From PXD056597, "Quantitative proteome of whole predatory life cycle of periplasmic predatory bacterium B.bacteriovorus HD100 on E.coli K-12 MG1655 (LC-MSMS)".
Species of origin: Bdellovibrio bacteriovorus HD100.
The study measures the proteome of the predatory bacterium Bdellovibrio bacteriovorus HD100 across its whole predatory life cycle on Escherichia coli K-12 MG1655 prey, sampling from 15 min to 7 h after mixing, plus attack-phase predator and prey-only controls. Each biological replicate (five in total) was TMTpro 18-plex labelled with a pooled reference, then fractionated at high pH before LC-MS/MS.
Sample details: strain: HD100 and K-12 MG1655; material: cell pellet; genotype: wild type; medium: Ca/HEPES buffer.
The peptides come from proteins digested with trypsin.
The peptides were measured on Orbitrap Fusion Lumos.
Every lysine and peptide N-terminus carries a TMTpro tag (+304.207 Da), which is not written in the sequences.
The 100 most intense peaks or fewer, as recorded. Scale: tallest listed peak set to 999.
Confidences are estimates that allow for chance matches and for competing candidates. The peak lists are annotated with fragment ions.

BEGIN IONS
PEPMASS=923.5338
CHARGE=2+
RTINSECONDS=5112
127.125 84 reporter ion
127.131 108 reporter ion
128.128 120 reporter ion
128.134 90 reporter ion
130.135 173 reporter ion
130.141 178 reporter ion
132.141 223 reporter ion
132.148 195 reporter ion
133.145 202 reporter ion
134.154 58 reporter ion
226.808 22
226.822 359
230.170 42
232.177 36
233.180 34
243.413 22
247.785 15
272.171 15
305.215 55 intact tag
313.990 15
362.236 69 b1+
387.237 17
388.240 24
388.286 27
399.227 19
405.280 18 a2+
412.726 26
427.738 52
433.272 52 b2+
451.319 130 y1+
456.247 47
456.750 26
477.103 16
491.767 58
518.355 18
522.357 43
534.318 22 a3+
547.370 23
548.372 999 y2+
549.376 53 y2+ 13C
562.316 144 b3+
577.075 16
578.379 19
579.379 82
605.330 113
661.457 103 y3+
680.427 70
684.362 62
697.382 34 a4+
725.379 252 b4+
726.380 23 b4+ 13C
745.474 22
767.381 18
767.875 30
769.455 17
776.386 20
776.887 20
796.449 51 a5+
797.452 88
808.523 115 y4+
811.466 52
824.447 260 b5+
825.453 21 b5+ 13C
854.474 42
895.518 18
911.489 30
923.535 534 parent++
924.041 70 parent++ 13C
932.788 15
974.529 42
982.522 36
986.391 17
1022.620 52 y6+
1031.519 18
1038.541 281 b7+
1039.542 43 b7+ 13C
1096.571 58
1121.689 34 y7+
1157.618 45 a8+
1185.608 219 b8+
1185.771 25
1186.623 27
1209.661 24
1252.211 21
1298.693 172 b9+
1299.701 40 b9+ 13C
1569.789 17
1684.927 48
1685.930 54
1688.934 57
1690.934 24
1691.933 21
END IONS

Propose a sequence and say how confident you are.
GAEYVVDFLPK (confident)

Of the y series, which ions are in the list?
y1, y2, y3, y4, y6 and y7.